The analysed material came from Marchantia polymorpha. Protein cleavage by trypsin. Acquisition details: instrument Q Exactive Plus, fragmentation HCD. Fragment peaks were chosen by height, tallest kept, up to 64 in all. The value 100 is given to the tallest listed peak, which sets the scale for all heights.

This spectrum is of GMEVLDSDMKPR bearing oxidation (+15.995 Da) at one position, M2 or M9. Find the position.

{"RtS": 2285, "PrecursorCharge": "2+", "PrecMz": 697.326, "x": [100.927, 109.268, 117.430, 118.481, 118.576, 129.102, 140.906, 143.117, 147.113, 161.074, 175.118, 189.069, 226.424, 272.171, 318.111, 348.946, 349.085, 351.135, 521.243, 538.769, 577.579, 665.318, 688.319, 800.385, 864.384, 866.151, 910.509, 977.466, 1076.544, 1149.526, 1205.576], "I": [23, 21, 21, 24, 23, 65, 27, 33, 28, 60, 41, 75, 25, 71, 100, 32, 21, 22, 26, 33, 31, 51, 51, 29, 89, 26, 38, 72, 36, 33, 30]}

ion(s): b(2) at 189.069, b(3) at 318.111 and y(7) at 864.384 | fits: M9 | does not fit: M2. The modification is assigned to M9: GMEVLDSDM[+15.9949]KPR.

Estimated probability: 0.99
Identified fragments: 175.12 [y(1)] | 272.17 [y(2)] | 864.38 [y(7)] | 977.47 [y(8)] | 1076.54 [y(9)] | 538.77 [y(9) 2+] | 1205.58 [y(10)] | 189.07 [b(2)] | 318.11 [b(3)] | 800.39 [y(7)-CH4SO] | 161.07 [a(2)] | 688.32 [prec-H2O 2+]